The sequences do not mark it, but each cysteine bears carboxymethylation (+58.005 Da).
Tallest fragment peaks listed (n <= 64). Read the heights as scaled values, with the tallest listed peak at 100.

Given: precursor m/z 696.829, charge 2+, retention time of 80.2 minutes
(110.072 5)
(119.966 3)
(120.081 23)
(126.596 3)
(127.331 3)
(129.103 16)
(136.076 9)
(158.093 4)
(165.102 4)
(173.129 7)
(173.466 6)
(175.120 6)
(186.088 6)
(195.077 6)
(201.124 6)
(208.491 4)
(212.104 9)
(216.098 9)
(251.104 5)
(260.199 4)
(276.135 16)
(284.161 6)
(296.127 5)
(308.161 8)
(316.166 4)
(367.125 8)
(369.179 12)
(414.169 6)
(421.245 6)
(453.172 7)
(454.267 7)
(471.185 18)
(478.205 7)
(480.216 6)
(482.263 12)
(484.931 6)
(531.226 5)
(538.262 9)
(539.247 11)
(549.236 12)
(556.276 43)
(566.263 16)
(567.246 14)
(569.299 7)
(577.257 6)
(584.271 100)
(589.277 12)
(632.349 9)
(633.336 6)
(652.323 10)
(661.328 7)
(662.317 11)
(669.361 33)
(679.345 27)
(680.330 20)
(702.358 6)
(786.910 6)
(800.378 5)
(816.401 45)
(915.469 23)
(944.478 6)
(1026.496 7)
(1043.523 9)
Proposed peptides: {"SDFQVNLNNAS[+27.9949]R": "80%"}
Precursor neutral mass: 1391.643 Da
Peaks accounted for: immonium F = 120.08 | y1-NH3 = 158.09 | y1 = 175.12 | y5 = 589.28 | y6 = 702.36 | y7 = 816.40 | y8 = 915.47 | y9-NH3 = 1026.50 | y9 = 1043.52

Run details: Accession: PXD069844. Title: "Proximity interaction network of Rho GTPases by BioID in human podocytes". The biological source of the sample is Homo sapiens. The sample: material: immortalized podocytes, streptavidin pulldown; treatment: BioID bait Cdc42; genotype: wild type. enzyme=trypsin. Note that the instrument was Orbitrap Fusion.